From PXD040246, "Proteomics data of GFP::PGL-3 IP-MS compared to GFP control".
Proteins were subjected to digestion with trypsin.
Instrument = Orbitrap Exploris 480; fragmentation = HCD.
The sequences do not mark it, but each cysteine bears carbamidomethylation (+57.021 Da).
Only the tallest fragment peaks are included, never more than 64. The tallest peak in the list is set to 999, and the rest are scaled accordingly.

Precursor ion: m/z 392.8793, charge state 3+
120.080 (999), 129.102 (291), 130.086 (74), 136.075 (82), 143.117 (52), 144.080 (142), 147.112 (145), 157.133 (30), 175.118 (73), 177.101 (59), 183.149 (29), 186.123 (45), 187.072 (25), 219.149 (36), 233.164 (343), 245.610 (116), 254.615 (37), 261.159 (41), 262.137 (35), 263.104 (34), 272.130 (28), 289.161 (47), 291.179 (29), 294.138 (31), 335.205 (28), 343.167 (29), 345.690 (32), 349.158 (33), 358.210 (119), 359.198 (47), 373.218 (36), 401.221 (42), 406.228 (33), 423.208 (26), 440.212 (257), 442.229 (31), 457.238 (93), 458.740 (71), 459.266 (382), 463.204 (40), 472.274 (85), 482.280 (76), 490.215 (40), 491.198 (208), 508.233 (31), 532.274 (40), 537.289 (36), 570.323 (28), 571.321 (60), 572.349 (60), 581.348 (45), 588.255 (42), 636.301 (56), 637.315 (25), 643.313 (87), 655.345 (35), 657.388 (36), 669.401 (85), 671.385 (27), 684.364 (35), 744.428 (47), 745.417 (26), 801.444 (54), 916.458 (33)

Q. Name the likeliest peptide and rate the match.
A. QGAHNPLGINR
Confidence: 99%
Alternatives: none close

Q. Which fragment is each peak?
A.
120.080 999 unassigned
129.102 291 unassigned
130.086 74 unassigned
136.075 82 unassigned
143.117 52 unassigned
144.080 142 unassigned
147.112 145 unassigned
157.133 30 unassigned
175.118 73 y1
177.101 59 unassigned
183.149 29 unassigned
186.123 45 unassigned
187.072 25 unassigned
219.149 36 unassigned
233.164 343 unassigned
245.610 116 b5-H2O++
254.615 37 b5++
261.159 41 unassigned
262.137 35 unassigned
263.104 34 unassigned
272.130 28 y2-NH3
289.161 47 y2
291.179 29 unassigned
294.138 31 b6-H2O++
335.205 28 y6++
343.167 29 unassigned
345.690 32 unassigned
349.158 33 internal HNP
358.210 119 unassigned
359.198 47 unassigned
373.218 36 unassigned
401.221 42 unassigned
406.228 33 unassigned
423.208 26 unassigned
440.212 257 unassigned
442.229 31 unassigned
457.238 93 unassigned
458.740 71 unassigned
459.266 382 y4
463.204 40 unassigned
472.274 85 unassigned
482.280 76 unassigned
490.215 40 b5-H2O
491.198 208 b5-NH3
508.233 31 unassigned
532.274 40 unassigned
537.289 36 unassigned
570.323 28 unassigned
571.321 60 unassigned
572.349 60 y5
581.348 45 unassigned
588.255 42 b6-NH3
636.301 56 unassigned
637.315 25 unassigned
643.313 87 unassigned
655.345 35 unassigned
657.388 36 unassigned
669.401 85 y6
671.385 27 unassigned
684.364 35 unassigned
744.428 47 unassigned
745.417 26 unassigned
801.444 54 unassigned
916.458 33 unassigned

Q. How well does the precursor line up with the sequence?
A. Calc. m/z 392.8793, error +0.1 ppm.

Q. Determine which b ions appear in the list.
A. b5.

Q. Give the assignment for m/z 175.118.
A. The ion y1 accounts for m/z 175.118: the last residue (R), charge 1+.